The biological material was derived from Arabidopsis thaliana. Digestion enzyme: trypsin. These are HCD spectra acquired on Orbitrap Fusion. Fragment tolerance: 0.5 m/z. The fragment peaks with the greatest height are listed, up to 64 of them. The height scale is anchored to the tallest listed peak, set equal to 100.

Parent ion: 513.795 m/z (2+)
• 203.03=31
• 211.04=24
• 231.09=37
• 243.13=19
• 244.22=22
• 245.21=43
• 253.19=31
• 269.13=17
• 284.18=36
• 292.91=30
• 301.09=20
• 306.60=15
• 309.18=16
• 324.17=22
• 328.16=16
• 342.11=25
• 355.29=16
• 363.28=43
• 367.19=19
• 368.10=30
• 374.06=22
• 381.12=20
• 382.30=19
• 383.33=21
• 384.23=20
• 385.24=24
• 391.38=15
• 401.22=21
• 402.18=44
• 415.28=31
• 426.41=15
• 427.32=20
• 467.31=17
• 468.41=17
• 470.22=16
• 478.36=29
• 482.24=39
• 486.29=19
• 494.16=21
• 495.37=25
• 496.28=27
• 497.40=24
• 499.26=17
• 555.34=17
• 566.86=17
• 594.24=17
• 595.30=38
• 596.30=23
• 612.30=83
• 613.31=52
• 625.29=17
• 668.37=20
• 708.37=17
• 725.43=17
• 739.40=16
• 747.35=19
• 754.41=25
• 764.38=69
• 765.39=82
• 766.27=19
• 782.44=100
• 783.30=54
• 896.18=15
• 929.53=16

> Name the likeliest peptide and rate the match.
TEGNPLLGLL
Probability: 99%

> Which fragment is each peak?
203.03: a2, 231.09: b2, 245.21: y2, 284.18: y3-18, 385.24: b4-17, 402.18: b4, 415.28: y4, 482.24: b5-17, 499.26: b5, 594.24: b6-18, 595.30: b6-17, 612.30: b6, 708.37: b7-17, 725.43: b7, 739.40: y7, 764.38: b8-18, 765.39: b8-17, 766.27: b8-17 isotope, 782.44: b8, 783.30: b8 isotope